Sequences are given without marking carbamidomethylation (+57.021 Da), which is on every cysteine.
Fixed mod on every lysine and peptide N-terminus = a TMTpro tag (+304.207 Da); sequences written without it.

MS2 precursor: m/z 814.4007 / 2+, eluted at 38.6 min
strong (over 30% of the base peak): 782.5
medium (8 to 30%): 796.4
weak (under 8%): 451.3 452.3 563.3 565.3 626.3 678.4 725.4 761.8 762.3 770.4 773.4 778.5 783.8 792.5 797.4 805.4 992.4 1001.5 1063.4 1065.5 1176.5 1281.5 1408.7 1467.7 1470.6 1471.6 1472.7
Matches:
1) M[+15.9949]LAGQEDSETAR: highly likely, 90%
PTMs: oxidation on M1 | Cleavages seen: 3 of 11 | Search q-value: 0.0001 | From protein: DNA repair protein RecN (KY5_1680c, A0A291Q588) | Residues: 558-569 | Measured neutral mass: 1626.787 Da
Fragment matches:
* 563.3 = y_5
* 565.3 = b_2
* 805.4 = precursor-H2O++
* 1063.4 = y_10
* 1065.5 = b_7
* 1281.5 = b_9

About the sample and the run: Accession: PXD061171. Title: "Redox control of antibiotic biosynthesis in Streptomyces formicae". This one is from Streptomyces formicae. Sample conditions: material: whole-cell biomass; medium: SFM agar; time: 5 days growth. Proteins were subjected to digestion with trypsin. Mass spectrometer: Orbitrap Eclipse. Fragmentation method: CID. The fragment scans are low resolution (about ±0.5 m/z).